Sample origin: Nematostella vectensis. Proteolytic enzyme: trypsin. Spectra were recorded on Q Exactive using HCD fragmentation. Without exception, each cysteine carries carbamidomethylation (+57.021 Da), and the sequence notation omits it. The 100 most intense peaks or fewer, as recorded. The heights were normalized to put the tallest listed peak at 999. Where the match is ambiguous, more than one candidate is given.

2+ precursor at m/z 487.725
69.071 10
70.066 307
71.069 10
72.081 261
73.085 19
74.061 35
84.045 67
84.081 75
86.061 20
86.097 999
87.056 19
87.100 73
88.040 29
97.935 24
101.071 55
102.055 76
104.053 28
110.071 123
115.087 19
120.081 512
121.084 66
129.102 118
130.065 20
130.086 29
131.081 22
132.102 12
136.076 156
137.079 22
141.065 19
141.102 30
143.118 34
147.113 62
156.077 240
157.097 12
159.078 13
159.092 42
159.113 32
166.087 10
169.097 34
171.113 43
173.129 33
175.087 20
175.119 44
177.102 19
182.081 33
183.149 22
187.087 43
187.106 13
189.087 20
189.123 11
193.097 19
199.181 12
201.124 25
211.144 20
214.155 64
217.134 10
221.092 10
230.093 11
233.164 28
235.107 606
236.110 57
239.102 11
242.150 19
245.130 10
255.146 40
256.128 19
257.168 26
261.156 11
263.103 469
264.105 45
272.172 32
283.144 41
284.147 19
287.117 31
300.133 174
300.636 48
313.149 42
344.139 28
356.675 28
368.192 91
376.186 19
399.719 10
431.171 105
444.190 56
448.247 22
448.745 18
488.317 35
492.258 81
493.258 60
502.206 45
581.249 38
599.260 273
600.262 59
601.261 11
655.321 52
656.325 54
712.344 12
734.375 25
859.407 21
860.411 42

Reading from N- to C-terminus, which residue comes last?
The residue is histidine (H).

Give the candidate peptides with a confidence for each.
DFLPASGMH
Posterior probability: 0.99

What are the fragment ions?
{"86.097": "immonium L/I", "235.107": "a2", "120.081": "immonium F", "263.103": "b2", "70.066": "immonium P", "599.260": "y6", "156.077": "y1", "300.133": "y6^2", "110.071": "immonium H", "431.171": "y4", "87.100": "immonium L/I iso1", "121.084": "immonium F iso1", "600.262": "y6 iso1", "236.110": "a2 iso1", "444.190": "PASGM internal", "300.636": "y6^2 iso1", "264.105": "b2 iso1", "502.206": "y5", "313.149": "PASG internal", "581.249": "y6-H2O", "169.097": "PA internal", "287.117": "y2", "141.102": "PA-CO internal", "88.040": "a1", "104.053": "immonium M", "356.675": "y7^2", "344.139": "y3", "183.149": "LP-CO internal", "131.081": "AS-CO internal", "859.407": "y8", "211.144": "LP internal", "256.128": "PAS internal", "141.065": "AS-H2O internal", "376.186": "b3", "159.078": "AS internal", "712.344": "y7", "601.261": "y6 iso2", "71.069": "immonium P iso1"}

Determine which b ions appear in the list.
b2 and b3.